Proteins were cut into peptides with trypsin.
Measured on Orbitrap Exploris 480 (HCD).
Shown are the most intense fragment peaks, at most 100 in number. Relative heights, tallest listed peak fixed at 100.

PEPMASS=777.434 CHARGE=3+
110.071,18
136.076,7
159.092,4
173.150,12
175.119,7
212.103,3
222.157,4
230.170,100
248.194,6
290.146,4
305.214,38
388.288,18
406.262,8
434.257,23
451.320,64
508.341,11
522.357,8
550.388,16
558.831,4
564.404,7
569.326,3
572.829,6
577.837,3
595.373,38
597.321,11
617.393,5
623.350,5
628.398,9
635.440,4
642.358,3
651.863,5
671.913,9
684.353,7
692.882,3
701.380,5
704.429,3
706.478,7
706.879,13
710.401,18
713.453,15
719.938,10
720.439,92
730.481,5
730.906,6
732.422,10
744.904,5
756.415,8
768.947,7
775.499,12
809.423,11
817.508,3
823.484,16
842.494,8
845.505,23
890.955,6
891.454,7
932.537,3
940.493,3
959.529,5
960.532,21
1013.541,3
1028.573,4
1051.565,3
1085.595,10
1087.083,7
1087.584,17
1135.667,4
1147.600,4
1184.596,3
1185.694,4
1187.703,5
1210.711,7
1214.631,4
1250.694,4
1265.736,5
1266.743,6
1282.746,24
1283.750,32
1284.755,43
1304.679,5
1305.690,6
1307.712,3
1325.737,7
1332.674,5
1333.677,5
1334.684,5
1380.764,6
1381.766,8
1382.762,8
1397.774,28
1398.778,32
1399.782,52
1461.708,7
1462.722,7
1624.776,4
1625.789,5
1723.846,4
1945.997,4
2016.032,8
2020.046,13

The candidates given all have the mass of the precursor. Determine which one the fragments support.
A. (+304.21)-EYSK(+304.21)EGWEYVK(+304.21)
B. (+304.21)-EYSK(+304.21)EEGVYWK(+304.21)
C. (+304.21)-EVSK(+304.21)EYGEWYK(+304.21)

Best fit: A

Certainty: 0.99
Fragment assignments:
ion	m/z
imm. Y	136.076
imm. W	159.092
whole tag	305.214
a1	406.262
b1	434.257
y1	451.320
y2	550.388
b4 2+	558.831
a2	569.326
b2	597.321
b5 2+	623.350
b6 2+	651.863
b3	684.353
y3	713.453
b7 2+	744.904
b8 2+	809.423
y4	842.494
b9 2+	890.955
b9 2+ isotope	891.454
b10 2+	940.493
y5	1028.573
y6	1085.595
y7	1214.631